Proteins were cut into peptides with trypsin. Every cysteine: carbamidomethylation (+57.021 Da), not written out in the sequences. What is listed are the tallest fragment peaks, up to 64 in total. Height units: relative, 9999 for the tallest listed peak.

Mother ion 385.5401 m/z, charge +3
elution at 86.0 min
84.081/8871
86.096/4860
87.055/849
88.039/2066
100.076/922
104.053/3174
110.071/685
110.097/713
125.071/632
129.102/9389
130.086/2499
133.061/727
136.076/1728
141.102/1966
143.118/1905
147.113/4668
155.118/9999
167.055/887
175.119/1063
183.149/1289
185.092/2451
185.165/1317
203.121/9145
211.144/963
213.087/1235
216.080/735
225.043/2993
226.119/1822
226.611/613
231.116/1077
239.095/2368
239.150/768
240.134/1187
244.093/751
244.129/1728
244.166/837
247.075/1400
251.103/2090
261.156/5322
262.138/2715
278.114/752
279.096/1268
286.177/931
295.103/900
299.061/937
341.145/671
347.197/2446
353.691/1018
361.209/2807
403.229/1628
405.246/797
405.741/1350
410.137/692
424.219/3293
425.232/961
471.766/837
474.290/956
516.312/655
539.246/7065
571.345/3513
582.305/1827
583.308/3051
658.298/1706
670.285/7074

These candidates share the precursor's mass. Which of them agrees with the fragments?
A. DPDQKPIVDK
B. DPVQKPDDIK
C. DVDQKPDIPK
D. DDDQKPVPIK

Option A. Number of matched b and y ions: 8 for A, 3 for B, 2 for C and 1 for D.

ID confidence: 0.99
Peak assignments: 84.081 [K-NH3 immonium], 86.096 [L/I immonium], 88.039 [a1], 129.102 [y1-H2O], 130.086 [y1-NH3], 147.113 [y1], 185.092 [a2], 213.087 [b2], 244.129 [y2-H2O], 262.138 [y2], 286.177 [y5++], 341.145 [internal-PDQ], 347.197 [y9+++], 361.209 [y3], 405.246 [y7-H2O++], 405.741 [y7-NH3++], 471.766 [y8++], 474.290 [y4], 571.345 [y5]